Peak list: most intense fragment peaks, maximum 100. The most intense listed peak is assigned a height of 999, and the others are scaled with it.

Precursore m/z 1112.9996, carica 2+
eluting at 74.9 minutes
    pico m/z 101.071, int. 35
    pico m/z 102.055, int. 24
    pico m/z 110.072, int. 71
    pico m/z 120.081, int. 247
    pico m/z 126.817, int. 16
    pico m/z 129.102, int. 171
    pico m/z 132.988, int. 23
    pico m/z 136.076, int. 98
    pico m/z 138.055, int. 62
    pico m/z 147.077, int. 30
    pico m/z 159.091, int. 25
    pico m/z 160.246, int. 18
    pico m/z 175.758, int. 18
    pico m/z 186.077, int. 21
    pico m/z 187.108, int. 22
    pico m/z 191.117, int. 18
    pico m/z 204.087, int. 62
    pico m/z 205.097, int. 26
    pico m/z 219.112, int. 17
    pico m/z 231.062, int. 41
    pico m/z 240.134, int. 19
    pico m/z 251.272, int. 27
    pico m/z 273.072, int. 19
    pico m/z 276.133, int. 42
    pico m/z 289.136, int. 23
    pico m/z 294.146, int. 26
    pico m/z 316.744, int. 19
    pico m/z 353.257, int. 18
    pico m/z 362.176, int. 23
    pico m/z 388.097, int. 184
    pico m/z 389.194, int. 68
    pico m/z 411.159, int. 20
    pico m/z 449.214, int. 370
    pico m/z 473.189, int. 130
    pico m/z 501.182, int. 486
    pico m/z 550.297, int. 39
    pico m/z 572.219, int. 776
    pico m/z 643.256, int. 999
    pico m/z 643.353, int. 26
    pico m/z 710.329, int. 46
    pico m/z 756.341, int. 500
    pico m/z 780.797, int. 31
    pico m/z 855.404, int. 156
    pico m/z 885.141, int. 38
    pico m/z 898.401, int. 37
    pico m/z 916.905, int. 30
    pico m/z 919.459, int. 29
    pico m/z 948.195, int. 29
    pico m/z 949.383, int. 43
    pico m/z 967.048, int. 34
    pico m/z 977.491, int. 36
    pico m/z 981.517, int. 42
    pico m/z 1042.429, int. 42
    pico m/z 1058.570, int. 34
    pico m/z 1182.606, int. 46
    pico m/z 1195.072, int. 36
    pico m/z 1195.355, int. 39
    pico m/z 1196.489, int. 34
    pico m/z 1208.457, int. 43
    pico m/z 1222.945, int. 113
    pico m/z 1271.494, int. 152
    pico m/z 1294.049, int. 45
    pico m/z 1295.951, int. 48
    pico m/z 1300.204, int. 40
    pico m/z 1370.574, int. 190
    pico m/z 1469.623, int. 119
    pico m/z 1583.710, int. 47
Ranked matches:
1. (+42.01)-DDDIAALVVDNGSGMC(+57.02)KAGFAG	almost certain
Molecular formula: C92H145N25O35S2
Theoretical neutral mass: 2223.9776 Da
Explained intensity: 66%
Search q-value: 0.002
From protein: Actin, cytoplasmic 1 (Actb, P60710)
Position in protein: 2-23
Protein's organism: Mus musculus
Measured neutral mass: 2223.985 Da
Order not shown by the fragments: D1-D2, D10-N11, G12-S13, G14-M15, K17-G19, A21-G22
Identified fragments: 120.08 = imm. F, 147.08 = y2, 191.12 = internal-FA-CO, 205.10 = internal-GF, 219.11 = internal-FA, 231.06 = internal-DD, 273.07 = b2, 276.13 = y3-H2O, 294.15 = y3, 388.10 = b3, 473.19 = a4, 501.18 = b4, 550.30 = y6, 572.22 = b5, 643.26 = b6, 710.33 = y7, 756.34 = b7, 855.40 = b8, 898.40 = y9, 919.46 = y19++, 1042.43 = y11, 1271.49 = y13, 1370.57 = y14

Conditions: Sample origin: Mus musculus. Peptidomics of mouse enteroendocrine cells (FACS-purified NeuroD1/YFP-positive cells), gastrointestinal tissue and primary intestinal culture supernatants to identify novel gut-derived peptides. Designs include regional comparison along the gut, basal versus forskolin/IBMX/glucose-stimulated secretion, and lean versus high fat diet-fed mice. Selected candidate peptides were then tested in vivo for effects on glucose tolerance. Measurement was carried out with no protease digestion. Acquired on Q Exactive.